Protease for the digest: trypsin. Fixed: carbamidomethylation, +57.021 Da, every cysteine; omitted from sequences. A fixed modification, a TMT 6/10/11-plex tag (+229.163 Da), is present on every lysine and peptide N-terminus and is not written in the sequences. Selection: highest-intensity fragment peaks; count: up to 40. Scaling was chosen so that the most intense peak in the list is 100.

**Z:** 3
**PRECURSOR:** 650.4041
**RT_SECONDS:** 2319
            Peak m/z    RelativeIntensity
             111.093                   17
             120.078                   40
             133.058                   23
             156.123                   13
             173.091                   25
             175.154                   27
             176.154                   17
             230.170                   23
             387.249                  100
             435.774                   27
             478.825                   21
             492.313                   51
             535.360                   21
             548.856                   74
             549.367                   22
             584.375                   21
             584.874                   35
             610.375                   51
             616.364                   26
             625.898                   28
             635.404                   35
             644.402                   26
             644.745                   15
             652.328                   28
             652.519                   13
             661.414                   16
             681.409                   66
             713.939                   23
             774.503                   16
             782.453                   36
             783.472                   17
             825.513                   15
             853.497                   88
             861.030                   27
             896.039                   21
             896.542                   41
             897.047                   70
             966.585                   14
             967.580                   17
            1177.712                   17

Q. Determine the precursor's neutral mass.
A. Evaluating 3 × (m/z − 1.00728) gives 1948.190 Da.

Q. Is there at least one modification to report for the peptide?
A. No, none to report.

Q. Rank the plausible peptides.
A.
* AKDPLLATASFK, probability 0.99

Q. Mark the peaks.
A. b3++ at 387.249 | y6+ at 853.497 | b6++ at 548.856 | y4+ at 681.409 | b5++ at 492.313 | y3+ at 610.375 | imm F at 120.078 | y5+ at 782.453 | b8-H2O++ at 625.898 | b4++ at 435.774 | precursor-H2O+++ at 644.402 | int(AT) at 173.091 | whole tag at 230.170 | b10++ at 713.939 | b7++ at 584.375 | b9-H2O++ at 661.414 | y7+ at 966.585

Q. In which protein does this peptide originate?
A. Uncharacterized protein (HaLaN_25172, A0A6A0A486, Haematococcus lacustris), residues 43 to 54; it is shared, with other genes numbering 1.

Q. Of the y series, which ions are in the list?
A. y3, y4, y5, y6 and y7.